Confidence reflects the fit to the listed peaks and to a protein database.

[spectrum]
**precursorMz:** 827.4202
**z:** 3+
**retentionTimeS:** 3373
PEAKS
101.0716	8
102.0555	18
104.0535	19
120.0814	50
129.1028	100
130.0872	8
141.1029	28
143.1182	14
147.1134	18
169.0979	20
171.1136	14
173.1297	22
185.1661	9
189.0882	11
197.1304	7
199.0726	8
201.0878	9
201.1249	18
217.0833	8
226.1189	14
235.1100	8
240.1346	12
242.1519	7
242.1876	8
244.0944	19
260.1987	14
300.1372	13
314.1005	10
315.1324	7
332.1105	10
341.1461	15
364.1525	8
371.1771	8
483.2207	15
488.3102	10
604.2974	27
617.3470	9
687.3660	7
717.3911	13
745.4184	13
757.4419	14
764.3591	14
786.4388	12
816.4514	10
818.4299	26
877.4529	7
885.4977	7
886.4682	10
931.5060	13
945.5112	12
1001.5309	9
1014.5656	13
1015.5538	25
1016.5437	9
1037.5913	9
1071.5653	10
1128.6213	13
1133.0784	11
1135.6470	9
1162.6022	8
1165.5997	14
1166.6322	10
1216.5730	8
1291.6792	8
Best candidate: DTDFTEVASHLVSFLTLGEAEAK, 0.90
Chemical formula: C110H170N26O39
Calculated mass: 2479.2118 Da
Precursor mass error: +10.8 ppm
Bonds covered: 7 of 22
Protein: Uncharacterized protein (DVU_3089, Q726L7)
Protein's organism: Nitratidesulfovibrio vulgaris
Observed mass: 2479.239 Da
Order not shown by the fragments: D1-T2, T5-F14, T16-L17, G18-A22
Peak identities:
102.06,immonium E
120.08,immonium F
129.10,y(1)-H2O
130.09,y(1)-NH3
147.11,y(1)
189.09,a(2)
199.07,b(2)-H2O
201.12,y(2)-NH3
217.08,b(2)
314.10,b(3)-H2O
332.11,b(3)
364.15,int. TDF
604.30,y(6)
818.43,y(8)
931.51,y(9)
1001.53,y(19)(2+)

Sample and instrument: Species listed for the study: Nitratidesulfovibrio vulgaris str. Hildenborough and Methanococcus maripaludis S2. Experimental condition: material: whole cells; medium: CCMA medium, anaerobic, 37 °C; time: stationary phase. Digestion of the proteins employed trypsin. Instrument: Orbitrap Exploris 480; fragmentation: HCD.